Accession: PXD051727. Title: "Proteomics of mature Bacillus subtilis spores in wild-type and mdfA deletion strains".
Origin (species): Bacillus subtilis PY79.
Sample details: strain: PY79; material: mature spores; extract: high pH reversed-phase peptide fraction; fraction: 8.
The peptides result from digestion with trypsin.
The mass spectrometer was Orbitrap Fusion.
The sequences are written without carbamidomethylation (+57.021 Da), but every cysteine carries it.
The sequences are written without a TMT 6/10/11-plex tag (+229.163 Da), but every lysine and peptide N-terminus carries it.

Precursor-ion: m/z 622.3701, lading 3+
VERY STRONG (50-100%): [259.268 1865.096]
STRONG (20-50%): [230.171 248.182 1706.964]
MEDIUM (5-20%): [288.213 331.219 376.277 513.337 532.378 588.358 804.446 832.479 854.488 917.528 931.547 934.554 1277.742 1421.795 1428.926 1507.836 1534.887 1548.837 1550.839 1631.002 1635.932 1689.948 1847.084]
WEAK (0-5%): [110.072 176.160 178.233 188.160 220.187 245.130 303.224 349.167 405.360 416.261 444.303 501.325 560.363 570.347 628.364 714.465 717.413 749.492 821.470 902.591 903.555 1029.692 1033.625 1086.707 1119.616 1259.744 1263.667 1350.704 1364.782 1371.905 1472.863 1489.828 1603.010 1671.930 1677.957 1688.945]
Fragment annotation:
m/z 376.277: y1
m/z 532.378: y2
m/z 821.470: y5
m/z 934.554: y6
m/z 1033.625: y7
m/z 1277.742: y9
m/z 1364.782: y10
m/z 1421.795: y11
m/z 1534.887: y12
m/z 331.219: b1
m/z 444.303: b2
m/z 501.325: b3
m/z 588.358: b4
m/z 832.479: b6
m/z 931.547: b7
m/z 1489.828: b12
m/z 717.413: y4-NH3
m/z 804.446: y5-NH3
m/z 917.528: y6-NH3
m/z 1259.744: y9-H2O
m/z 570.347: b4-H2O
m/z 303.224: a1
m/z 560.363: a4
m/z 903.555: a7
m/z 1865.096: precursor
m/z 230.171: whole tag
Putative peptide: TLGSPFVLSSDRK
Match confidence: confident, 99%
Not ruled out: none in contention
Chemical formula: C78[13C]8H143N19[15N]2O24
Theoretical neutral mass: 1864.0824 Da
Matched intensity: 42%
Backbone bonds with an ion: 9 of 12
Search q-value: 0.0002
Source protein: NAD kinase 2 (nadK2, O34934)
Residues: 197-209